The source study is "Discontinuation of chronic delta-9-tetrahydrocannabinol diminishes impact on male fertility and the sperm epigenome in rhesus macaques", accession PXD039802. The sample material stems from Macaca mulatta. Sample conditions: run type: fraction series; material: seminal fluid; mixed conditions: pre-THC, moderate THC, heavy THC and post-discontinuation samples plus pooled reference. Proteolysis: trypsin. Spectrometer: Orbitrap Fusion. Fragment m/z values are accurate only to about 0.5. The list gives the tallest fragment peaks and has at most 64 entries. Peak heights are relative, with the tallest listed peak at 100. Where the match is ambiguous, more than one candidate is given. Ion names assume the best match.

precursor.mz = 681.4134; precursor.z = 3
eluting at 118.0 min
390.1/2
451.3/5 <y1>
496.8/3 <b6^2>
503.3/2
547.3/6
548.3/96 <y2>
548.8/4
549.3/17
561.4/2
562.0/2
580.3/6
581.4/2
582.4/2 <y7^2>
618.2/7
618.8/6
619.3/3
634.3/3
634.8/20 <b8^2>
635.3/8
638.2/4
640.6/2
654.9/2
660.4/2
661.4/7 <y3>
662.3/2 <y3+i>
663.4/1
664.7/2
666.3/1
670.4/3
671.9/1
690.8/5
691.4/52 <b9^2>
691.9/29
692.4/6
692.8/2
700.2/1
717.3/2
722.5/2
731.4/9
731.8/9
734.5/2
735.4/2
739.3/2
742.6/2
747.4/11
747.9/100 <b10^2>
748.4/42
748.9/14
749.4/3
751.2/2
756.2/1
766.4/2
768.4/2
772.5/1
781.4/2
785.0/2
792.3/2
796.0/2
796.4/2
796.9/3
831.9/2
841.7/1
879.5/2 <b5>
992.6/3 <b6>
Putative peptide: [TMTpro]-NTVFLIEM[Oxidation]LLPK[TMTpro]
Conf.: 0.99
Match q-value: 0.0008